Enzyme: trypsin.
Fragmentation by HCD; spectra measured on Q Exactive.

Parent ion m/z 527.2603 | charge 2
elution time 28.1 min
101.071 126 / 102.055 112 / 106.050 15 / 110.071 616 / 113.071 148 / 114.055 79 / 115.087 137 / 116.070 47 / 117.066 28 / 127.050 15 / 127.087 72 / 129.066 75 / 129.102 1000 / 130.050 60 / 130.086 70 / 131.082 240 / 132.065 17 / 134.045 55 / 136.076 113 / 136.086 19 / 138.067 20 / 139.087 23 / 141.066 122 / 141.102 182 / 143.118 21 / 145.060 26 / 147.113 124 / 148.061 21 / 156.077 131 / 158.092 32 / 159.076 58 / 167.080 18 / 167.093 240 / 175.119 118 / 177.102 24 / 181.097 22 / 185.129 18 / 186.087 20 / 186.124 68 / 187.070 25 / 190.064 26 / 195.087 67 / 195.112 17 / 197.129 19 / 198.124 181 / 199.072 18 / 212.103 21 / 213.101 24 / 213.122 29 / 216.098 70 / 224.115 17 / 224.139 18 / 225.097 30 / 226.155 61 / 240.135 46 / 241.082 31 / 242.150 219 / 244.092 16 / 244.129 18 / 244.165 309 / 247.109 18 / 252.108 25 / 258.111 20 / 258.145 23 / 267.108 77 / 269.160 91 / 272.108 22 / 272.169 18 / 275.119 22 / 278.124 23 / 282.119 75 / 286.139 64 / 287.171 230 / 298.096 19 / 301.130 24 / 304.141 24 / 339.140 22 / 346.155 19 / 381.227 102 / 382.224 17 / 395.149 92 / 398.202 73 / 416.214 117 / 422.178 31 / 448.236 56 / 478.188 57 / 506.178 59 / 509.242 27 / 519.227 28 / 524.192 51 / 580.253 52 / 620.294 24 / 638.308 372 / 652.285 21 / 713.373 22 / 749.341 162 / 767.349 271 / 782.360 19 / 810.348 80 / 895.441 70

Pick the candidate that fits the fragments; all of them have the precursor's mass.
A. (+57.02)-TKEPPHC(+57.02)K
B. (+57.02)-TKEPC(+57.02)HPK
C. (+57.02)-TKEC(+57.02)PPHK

B, (+57.02)-TKEPC(+57.02)HPK. Matched b and y ions per candidate: 7 for A, 10 for B and 8 for C.

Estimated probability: 85%
Peak annotations:
102.055: immonium E
110.071: immonium H
129.102: y1-H2O
130.086: y1-NH3
131.082: a1
147.113: y1
159.076: b1
226.155: y2-H2O
244.165: y2
269.160: b2-H2O
287.171: b2
381.227: y3
395.149: int(PC(+57.02)H)
398.202: b3-H2O
416.214: b3
524.192: int(EPC(+57.02)H)
638.308: y5
749.341: y6-H2O
767.349: y6
782.360: a6
810.348: b6
895.441: y7